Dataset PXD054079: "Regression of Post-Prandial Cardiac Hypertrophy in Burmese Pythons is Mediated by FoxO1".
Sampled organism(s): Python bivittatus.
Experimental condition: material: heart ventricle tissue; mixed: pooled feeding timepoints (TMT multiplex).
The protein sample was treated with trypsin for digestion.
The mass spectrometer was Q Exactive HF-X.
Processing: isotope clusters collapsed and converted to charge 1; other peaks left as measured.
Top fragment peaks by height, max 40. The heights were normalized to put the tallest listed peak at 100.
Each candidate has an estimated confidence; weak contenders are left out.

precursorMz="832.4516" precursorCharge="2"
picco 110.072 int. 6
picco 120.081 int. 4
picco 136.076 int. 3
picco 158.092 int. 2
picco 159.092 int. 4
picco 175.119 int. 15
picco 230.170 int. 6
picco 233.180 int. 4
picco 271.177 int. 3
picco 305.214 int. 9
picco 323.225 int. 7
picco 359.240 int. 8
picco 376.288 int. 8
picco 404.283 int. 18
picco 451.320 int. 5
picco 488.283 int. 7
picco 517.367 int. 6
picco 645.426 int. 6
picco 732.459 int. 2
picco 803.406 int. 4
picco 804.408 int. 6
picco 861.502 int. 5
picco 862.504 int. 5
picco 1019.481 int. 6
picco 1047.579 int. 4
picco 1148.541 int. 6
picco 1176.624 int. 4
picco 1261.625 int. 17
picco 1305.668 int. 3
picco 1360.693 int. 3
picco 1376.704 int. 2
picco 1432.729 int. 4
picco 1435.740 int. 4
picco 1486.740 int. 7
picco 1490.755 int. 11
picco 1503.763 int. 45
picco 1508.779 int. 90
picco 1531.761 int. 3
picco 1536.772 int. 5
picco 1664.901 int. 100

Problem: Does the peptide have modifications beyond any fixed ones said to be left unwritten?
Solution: Yes, record a TMTpro tag on the N-terminus.

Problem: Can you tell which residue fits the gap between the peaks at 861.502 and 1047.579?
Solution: The distance between the peaks is 186.077, which fits the residue mass of tryptophan (W), 186.079.

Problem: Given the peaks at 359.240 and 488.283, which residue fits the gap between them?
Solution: Delta = 129.043; match: glutamate (E) (residue mass 129.043).

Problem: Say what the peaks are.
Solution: 404.28 = b_1+ | 175.12 = y_1+ | 305.21 = cleaved tag | 376.29 = a_1+ | 359.24 = y_3+ | 488.28 = y_4+ | 517.37 = b_2+ | 1019.48 = y_8+ | 645.43 = b_3+ | 862.50 = b_5+ isotope | 861.50 = b_5+ | 159.09 = imm. W | 1176.62 = b_7+ | 803.41 = y_6+ | 1047.58 = b_6+ | 1305.67 = b_8+ | 271.18 = y_2-NH3+ | 158.09 = y_1-NH3+ | 732.46 = b_4+ | 1376.70 = b_9+

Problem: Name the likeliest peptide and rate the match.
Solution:
  (tmtpro)-VLQSEWEEALR 99%

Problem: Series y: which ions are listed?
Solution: y1, y3, y4, y6 and y8.